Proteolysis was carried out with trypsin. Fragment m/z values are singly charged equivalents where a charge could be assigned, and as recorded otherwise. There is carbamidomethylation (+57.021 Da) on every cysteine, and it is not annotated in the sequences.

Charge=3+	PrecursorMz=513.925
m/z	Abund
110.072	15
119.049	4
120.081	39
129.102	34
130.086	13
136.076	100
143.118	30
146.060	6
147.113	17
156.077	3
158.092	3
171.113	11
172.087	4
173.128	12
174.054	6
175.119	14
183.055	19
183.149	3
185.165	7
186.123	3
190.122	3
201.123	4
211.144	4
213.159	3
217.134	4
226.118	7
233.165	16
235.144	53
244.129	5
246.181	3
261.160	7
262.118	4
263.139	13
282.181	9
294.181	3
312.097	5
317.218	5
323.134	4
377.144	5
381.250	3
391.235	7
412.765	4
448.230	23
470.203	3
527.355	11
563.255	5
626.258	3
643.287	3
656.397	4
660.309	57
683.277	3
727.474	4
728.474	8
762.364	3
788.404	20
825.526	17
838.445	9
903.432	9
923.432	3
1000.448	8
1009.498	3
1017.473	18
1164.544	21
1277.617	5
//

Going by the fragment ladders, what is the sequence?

Precursor m/z 513.925, charge 3+, neutral mass 1538.753 Da.

y ladder, read from the C-terminal end, beginning with water plus a proton (19.018):
y1 175.119: +156.101 = R
y3 448.230: +273.111 = a gap that could be C(+57.02) + L/I, or S + W
y4 563.255: +115.025 = D
y5 660.309: +97.054 = P
y6 788.404: +128.095 = K
y7 903.432: +115.028 = D
y8 1017.473: +114.041 = N
y9 1164.544: +147.071 = F
y10 1277.617: +113.073 = L/I
Taking the last y ion from MH+ leaves 262.14 = a gap that could be V + Y

Reading, N- to C-terminus: [262.14 Da]LFNDKPD[273.111 Da]R (unresolved stretches are given as masses). L = Leu or Ile.

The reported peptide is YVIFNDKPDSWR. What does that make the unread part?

- YV: calculated 262.132, observed 262.14
- SW: calculated 273.111, observed 273.111
Its calculated mass is 1538.752 Da, and the precursor gives 1538.753.

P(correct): 99%
Ion assignments: F immonium (120.081), Y immonium (136.076), y1-NH3 (158.092), y1 (175.119), int(VI-CO) (185.165), int(VI) (213.159), int(IF-CO) (233.165), a2 (235.144), int(DK) (244.129), int(IF) (261.160), int(FN) (262.118), b2 (263.139), int(FND) (377.144), y3 (448.230), y4 (563.255), y5-NH3 (643.287), y5 (660.309), y6 (788.404), y7 (903.432), y8-NH3 (1000.448), y8 (1017.473), y9 (1164.544), y10 (1277.617)